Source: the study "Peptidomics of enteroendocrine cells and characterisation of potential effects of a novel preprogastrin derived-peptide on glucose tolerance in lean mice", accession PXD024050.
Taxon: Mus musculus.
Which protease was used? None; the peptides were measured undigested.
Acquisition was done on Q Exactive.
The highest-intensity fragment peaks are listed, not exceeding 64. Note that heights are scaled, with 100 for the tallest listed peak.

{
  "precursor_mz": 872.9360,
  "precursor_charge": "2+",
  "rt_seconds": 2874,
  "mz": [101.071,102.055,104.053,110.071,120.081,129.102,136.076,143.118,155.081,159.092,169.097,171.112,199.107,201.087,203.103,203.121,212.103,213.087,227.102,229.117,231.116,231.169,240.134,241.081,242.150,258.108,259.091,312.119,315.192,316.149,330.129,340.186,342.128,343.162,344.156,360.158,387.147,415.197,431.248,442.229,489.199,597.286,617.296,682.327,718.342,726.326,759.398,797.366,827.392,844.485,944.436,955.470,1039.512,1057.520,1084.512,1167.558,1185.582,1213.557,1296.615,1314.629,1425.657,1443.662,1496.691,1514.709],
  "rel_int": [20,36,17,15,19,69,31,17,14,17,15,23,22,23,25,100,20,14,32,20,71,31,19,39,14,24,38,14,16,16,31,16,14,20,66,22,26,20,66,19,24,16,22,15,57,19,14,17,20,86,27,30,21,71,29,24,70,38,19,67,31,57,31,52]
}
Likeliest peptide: MVEEKTPEIQEEAVL, 99%
Modifications: none; Formula: C75H125N17O28S; Calculated mass: 1743.8601 Da; Matched intensity: 66%; Cleavages seen: 11 of 14; Species: Mus musculus; Measured neutral mass: 1743.857 Da
Peak assignments: 231.169 [y2]; 431.248 [y4]; 231.116 [b2]; 360.158 [b3]; 489.199 [b4]; 617.296 [b5]; 718.342 [b6]; 944.436 [b8]; 1057.520 [b9]; 1185.582 [b10]; 1314.629 [b11]; 1443.662 [b12]; 1514.709 [b13]; 1039.512 [b9-H2O]; 1167.558 [b10-H2O]; 1296.615 [b11-H2O]; 1425.657 [b12-H2O]; 1496.691 [b13-H2O]; 203.121 [a2]; 143.118 [internal AV-CO]; 171.112 [internal AV]; 199.107 [internal TP]; 201.087 [internal EA]; 227.102 [internal PE]; 229.117 [internal VE]; 241.081 [internal EE-H2O]; 242.150 [internal IQ]; 258.108 [internal QE]; 259.091 [internal EE]; 312.119 [internal EEA-H2O]; 330.129 [internal EEA]; 340.186 [internal PEI]; 387.147 [internal QEE]; 597.286 [internal PEIQE]; 726.326 [internal PEIQEE]; 101.071 [imm. Q]; 102.055 [imm. E]; 104.053 [imm. M]